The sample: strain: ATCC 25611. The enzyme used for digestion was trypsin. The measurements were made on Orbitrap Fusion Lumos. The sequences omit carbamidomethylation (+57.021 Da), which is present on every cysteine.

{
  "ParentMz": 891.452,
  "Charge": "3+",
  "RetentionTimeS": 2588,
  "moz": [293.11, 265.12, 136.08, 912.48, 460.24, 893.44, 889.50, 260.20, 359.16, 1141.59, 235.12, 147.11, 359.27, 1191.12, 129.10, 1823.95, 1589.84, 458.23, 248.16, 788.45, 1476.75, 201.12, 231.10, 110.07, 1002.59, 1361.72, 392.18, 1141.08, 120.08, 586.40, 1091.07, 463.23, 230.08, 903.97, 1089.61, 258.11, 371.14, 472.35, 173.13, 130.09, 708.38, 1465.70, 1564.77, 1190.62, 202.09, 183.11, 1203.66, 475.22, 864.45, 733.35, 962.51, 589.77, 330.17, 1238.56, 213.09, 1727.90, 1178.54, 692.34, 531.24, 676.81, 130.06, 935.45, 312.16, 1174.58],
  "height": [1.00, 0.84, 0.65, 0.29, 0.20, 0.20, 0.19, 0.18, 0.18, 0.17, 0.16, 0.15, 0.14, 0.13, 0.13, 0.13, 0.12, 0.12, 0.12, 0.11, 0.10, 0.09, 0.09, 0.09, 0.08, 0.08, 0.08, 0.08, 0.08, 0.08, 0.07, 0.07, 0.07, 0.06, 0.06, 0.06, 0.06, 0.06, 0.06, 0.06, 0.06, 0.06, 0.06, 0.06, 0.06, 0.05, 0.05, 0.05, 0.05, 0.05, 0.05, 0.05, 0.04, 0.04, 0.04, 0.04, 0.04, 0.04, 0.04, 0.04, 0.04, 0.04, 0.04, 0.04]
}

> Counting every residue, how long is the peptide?
It has 24 residues.

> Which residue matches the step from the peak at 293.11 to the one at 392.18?
That is a gap of 99.07, so it matches valine (V) (residue mass 99.07).

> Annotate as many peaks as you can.
110.07 immonium H; 129.10 y1-H2O; 130.09 y1-NH3; 136.08 immonium Y; 147.11 y1; 173.13 internal VT-CO; 183.11 internal VT-H2O; 201.12 internal VT; 213.09 internal TE-H2O; 230.08 internal DN; 231.10 internal TE; 235.12 internal PH; 258.11 internal EQ; 260.20 y2; 265.12 a2; 293.11 b2; 312.16 internal EVT-H2O; 330.17 internal EVT; 359.16 internal TEQ; 359.27 y3; 392.18 b3; 458.23 internal VTEQ; 463.23 internal PHLD; 472.35 y4; 475.22 b4-H2O; 586.40 y5; 788.45 y7; 889.50 y8; 903.97 y17-NH3++; 912.48 y17++; 1002.59 y9; 1089.61 y10; 1141.08 y21++; 1141.59 y21++ isotope; 1190.62 y22++; 1191.12 y22++ isotope; 1203.66 y11; 1361.72 y13; 1476.75 y14; 1589.84 y15; 1823.95 y17

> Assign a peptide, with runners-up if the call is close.
YEVTEQVPHLDGTNSLTSDNIVLK
Probability: 0.99

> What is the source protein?
Putative carbohydrate metabolism domain-containing protein (PIOMA14_II_0312, A0A0T7AP35), residues 281 to 304 (other genes whose proteins hold it: 13).

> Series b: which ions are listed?
b2 and b3.

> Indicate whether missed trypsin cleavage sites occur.
It has none.

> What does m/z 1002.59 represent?
The peak at m/z 1002.59 belongs to y9, i.e. the last 9 residues (LTSDNIVLK), charge 1+.